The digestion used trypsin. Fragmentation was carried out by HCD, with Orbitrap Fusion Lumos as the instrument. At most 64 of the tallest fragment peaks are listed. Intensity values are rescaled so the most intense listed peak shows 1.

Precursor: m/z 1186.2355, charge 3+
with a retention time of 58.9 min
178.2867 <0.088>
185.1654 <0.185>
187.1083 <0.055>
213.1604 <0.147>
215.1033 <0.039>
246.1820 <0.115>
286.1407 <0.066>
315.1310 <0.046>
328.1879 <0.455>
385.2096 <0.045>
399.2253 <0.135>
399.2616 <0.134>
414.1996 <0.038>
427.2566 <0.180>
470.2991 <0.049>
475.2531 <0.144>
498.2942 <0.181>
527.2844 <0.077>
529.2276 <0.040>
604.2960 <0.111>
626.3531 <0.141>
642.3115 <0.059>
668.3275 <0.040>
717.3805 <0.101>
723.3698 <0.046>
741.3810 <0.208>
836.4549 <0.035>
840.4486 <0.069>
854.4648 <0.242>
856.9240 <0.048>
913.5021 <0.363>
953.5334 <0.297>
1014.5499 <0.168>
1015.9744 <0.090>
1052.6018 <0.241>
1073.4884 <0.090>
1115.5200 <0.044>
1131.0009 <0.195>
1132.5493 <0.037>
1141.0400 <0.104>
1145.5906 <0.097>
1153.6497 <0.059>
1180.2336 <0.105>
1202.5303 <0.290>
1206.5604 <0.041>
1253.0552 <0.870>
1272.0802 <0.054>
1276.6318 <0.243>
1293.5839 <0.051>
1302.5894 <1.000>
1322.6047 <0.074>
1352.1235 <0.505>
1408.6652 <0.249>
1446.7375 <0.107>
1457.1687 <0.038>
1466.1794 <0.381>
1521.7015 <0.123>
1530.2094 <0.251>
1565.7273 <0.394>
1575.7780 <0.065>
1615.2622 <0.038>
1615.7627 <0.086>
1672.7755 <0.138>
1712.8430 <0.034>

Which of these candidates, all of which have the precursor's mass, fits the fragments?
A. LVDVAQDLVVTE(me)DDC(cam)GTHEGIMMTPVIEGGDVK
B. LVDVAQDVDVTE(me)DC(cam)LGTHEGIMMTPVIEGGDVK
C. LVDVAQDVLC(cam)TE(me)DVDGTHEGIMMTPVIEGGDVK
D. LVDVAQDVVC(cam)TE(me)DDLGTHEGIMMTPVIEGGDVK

A, LVDVAQDLVVTE(me)DDC(cam)GTHEGIMMTPVIEGGDVK.

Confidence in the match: fairly high
Peak identities: 185.1654 a2 | 187.1083 internal-VD-28 | 213.1604 b2 | 215.1033 internal-VD | 246.1820 y2 | 286.1407 internal-DVA | 315.1310 internal-AQD | 328.1879 b3 | 385.2096 internal-VDVA | 399.2253 internal-VIEG | 399.2616 a4 | 414.1996 internal-DVAQ | 427.2566 b4 | 470.2991 a5 | 475.2531 y5 | 498.2942 b5 | 604.2960 y6 | 626.3531 b6 | 717.3805 y7 | 723.3698 b7-18 | 741.3810 b7 | 836.4549 b8-18 | 854.4648 b8 | 856.9240 y16(2+) | 913.5021 y9 | 953.5334 b9 | 1014.5499 y10 | 1015.9744 y19(2+) | 1052.6018 b10 | 1073.4884 y20(2+) | 1115.5200 y31(3+) | 1131.0009 y21(2+) | 1141.0400 b21(2+) | 1145.5906 y11 | 1153.6497 b11 | 1180.2336 precursor-18(3+) | 1202.5303 y22(2+) | 1206.5604 b22(2+) | 1253.0552 y23(2+) | 1272.0802 b23(2+) | 1276.6318 y12 | 1293.5839 y24-18(2+) | 1302.5894 y24(2+) | 1322.6047 b24(2+) | 1352.1235 y25(2+) | 1408.6652 y26(2+) | 1446.7375 y14 | 1457.1687 y27-18(2+) | 1466.1794 y27(2+) | 1521.7015 y28-17(2+) | 1530.2094 y28(2+) | 1565.7273 y29(2+) | 1575.7780 y15 | 1615.2622 y30(2+) | 1615.7627 y30(2+) isotope | 1672.7755 y31(2+) | 1712.8430 y16